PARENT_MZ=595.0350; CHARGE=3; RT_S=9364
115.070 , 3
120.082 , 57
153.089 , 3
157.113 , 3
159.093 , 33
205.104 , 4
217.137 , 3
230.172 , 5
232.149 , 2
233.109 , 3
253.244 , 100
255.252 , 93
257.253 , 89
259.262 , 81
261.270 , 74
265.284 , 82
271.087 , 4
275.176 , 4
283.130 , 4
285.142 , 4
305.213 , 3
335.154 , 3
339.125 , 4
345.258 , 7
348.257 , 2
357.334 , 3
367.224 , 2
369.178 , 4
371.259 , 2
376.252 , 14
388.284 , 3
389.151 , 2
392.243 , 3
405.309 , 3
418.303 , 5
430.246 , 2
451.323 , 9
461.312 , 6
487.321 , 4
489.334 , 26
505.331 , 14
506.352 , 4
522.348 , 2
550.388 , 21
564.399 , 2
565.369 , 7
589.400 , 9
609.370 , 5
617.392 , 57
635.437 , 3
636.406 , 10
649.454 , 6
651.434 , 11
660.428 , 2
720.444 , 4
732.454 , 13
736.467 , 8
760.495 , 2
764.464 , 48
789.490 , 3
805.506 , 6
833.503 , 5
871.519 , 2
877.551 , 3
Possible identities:
  (tmtpro)-ALQFLEQVK(tmtpro)V (very strong, 99%)
Modifications: a TMTpro tag on the N-terminus and a TMTpro tag on K9 | Formula: C71[13C]14H141N15[15N]4O21 | Mass error: -3.9 ppm | Share of listed intensity explained: 26% | Bond coverage: 8 of 9 | Observed mass: 1782.083 Da | Peptide ends: one end was not made by the enzyme
Ion assignments: 120.082: imm F, 305.213: intact tag, 348.257: a1, 376.252: b1, 489.334: b2, 550.388: y2, 589.400: a3, 617.392: b3, 649.454: y3, 736.467: a4, 760.495: y4-NH3, 764.464: b4, 833.503: b9 2+, 877.551: b5

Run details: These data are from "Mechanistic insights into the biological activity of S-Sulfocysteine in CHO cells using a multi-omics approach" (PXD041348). Sample from Cricetulus griseus. The protein sample was treated with trypsin for digestion. These spectra were measured on timsTOF Pro.